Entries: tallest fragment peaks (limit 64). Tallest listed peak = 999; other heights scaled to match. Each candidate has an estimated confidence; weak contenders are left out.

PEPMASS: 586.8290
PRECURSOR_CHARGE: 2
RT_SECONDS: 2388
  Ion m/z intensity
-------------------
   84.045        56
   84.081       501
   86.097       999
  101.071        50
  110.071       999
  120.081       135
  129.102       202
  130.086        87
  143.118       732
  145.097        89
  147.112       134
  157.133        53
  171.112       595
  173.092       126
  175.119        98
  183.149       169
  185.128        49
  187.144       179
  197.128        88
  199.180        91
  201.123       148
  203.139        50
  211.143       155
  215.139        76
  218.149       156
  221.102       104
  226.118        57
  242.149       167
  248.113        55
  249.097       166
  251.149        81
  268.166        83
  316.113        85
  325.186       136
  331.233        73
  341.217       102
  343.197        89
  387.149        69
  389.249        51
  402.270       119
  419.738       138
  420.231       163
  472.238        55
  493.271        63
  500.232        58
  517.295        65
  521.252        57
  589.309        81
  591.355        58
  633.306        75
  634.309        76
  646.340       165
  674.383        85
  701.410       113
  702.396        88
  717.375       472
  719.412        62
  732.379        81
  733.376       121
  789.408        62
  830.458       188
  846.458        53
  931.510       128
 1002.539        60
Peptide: GLATLAEDALAK (0.99)
Chemical formula: C51H89N13O18
Share of listed intensity explained: 61%
Bond coverage: 10 of 11
Observed mass: 1171.643 Da
Stretches of unproven order: G1-L2
Assigned peaks:
| m/z | ion |
|---|---|
| 147.112 | y1 |
| 218.149 | y2 |
| 331.233 | y3 |
| 402.270 | y4 |
| 517.295 | y5 |
| 646.340 | y6 |
| 717.375 | y7 |
| 830.458 | y8 |
| 931.510 | y9 |
| 1002.539 | y10 |
| 171.112 | b2 |
| 242.149 | b3 |
| 343.197 | b4 |
| 129.102 | y1-H2O |
| 130.086 | y1-NH3 |
| 201.123 | y2-NH3 |
| 325.186 | b4-H2O |
| 143.118 | a2 |
| 145.097 | internal AT-CO |
| 157.133 | internal LA-CO |
| 173.092 | internal AT |
| 185.128 | internal LA |
| 187.144 | internal TL-CO |
| 197.128 | internal TL-H2O |
| 215.139 | internal TL |
| 316.113 | internal AED |
| 387.149 | internal AEDA |
| 84.045 | immonium E-H2O |
| 84.081 | immonium K-NH3 |
| 86.097 | immonium L/I |

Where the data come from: Sample: Salmonella enterica subsp. enterica serovar Cerro. Pull-down of proteins from Salmonella enterica serovar Cerro 87 lysate using biotinylated DNA probes with or without phosphorothioate (PT) modification. The design compares proteins bound to the PT-modified probe (B12) with those bound to the non-PT probe (B34), which has the same sequence. Conditions of this sample: strain: Cerro 87; material: cell lysate pull-down; medium: LB; treatment: PT-modified DNA probe B12 pull-down. The protease here was trypsin. MS used: Q Exactive.